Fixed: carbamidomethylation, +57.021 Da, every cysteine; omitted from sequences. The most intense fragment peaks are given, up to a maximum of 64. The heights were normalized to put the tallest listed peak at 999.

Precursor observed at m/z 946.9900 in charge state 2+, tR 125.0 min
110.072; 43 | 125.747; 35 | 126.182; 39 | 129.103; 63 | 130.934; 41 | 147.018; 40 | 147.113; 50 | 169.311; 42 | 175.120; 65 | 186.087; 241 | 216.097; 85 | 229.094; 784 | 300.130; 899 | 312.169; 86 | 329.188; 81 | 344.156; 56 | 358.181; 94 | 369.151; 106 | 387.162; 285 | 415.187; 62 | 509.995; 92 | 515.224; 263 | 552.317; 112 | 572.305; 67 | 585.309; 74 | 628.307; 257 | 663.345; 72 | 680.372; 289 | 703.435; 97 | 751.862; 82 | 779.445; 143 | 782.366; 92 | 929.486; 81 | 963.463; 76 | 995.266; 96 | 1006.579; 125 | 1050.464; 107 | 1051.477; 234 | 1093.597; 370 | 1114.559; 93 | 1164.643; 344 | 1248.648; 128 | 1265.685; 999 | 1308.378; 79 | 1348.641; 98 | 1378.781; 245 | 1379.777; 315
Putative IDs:
1) [Carbamyl]-GQASQITASNLVQNYKK (90%)
Molecular formula: C80H133N25O28
Theoretical neutral mass: 1891.9752 Da
Precursor mass error: -5.1 ppm
Taxon: Homo sapiens
Precursor neutral mass: 1891.965 Da
Order not shown by the fragments: G1-Q2, N10-L11, N14-K16
Fragment ions: y11 at 1265.685, b3 at 300.130, b2 at 229.094, y9 at 1093.597, y10 at 1164.643, y12 iso1 at 1379.777, y5 at 680.372, b4 at 387.162, b5 at 515.224, b6 at 628.307, y12 at 1378.781, y6 at 779.445, y11-NH3 at 1248.648, y8 at 1006.579, y4 at 552.317, b4-H2O at 369.151, b11 at 1114.559, b8-H2O at 782.366, internal-SQ at 216.097, y5-NH3 at 663.345, y1-H2O at 129.103, y1 at 147.113

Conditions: The material is from Homo sapiens. Recorded for this sample: strain: HEK293T; material: cells; method: Q Exactive, data-dependent MS/MS. The sample was digested using trypsin. The fragmentation method was HCD.